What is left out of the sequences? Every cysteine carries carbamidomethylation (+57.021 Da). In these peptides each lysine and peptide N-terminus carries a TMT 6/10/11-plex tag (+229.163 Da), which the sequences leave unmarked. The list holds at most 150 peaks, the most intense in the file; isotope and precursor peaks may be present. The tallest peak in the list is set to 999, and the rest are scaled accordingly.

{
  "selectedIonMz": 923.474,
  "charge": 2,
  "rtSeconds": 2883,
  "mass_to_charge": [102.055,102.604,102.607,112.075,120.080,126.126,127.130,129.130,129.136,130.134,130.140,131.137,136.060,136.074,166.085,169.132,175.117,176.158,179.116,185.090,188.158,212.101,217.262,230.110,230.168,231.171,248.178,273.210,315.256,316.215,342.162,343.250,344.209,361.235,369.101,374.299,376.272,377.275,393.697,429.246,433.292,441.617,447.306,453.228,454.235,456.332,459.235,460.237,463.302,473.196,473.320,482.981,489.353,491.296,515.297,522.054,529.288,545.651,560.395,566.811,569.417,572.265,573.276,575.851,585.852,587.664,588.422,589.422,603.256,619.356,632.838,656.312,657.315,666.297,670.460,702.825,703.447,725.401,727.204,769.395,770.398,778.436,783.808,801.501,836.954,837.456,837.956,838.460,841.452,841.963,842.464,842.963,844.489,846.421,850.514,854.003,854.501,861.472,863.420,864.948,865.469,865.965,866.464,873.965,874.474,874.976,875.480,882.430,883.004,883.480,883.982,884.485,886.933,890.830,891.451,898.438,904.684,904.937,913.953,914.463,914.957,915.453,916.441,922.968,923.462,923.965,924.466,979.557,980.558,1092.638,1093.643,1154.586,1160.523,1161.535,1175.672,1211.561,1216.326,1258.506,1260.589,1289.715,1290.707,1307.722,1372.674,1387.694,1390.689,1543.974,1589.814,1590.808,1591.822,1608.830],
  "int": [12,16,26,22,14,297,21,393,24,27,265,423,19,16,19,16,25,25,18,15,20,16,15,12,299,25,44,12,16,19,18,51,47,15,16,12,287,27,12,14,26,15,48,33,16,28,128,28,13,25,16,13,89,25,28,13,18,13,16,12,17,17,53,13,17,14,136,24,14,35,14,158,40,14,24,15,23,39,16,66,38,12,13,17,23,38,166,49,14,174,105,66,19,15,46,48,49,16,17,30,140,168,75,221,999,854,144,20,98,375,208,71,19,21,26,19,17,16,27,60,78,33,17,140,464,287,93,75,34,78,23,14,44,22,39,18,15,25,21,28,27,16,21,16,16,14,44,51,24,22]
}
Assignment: NDNT[Phospho]IEFDVLK [0.99]
PTMs: phosphorylation on T4
Formula: C73[13C]8H131N16[15N]2O28P
Monoisotopic mass: 1844.9327 Da
Bonds covered: 10 of 10
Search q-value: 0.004
From protein: UPF0297 protein CA_C1679 (CA_C1679, Q97IG2)
Termini: one end was not made by the enzyme
Order taken from the database: none
Matched peaks:
ion	m/z
parent-H3PO4++	874.474
parent-H3PO4++ iso1	874.976
parent++	923.462
reporter	131.137
reporter	129.130
intact tag	230.168
reporter	126.126
parent++ iso1	923.965
y1	376.272
reporter	130.140
b4-H3PO4	656.312
parent-H3PO4++ iso2	875.480
y3	588.422
b2	459.235
parent++ iso2	924.466
y2	489.353
parent-NH3++	914.957
y7	1092.638
y6	979.557
b5-H3PO4	769.395
parent-H2O++	914.463
b3	573.276
b1	344.209
y5	850.514
b8-H3PO4	1160.523
b4-H3PO4 iso1	657.315
y8-H3PO4	1175.672
b5-H3PO4 iso1	770.398
y6 iso1	980.558
parent-NH3++ iso1	915.453
y9-H3PO4	1289.715
b2 iso1	460.237
reporter	130.134
y1 iso1	377.275
b8	1258.506
intact tag iso1	231.171
reporter	129.136
y3 iso1	589.422
y4	703.447
y7 iso1	1093.643
b8-H3PO4 iso1	1161.535
reporter	127.130
b10-H3PO4	1372.674
b6-H3PO4	898.438
a1	316.215
y9	1387.694
imm. F	120.080
imm. E	102.055

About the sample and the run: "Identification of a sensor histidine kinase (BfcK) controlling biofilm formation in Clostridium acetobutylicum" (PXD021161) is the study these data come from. Taxon: Clostridium acetobutylicum. Cells ground in liquid nitrogen, lysed in urea, trypsin digested, TMT labelled, high-pH reverse-phase fractionation, IMAC phosphopeptide enrichment, LC-MS/MS on Q Exactive. Sample details: medium: P2 fermentation medium. Digestion protease: trypsin. Instrument: Q Exactive; fragmentation: HCD.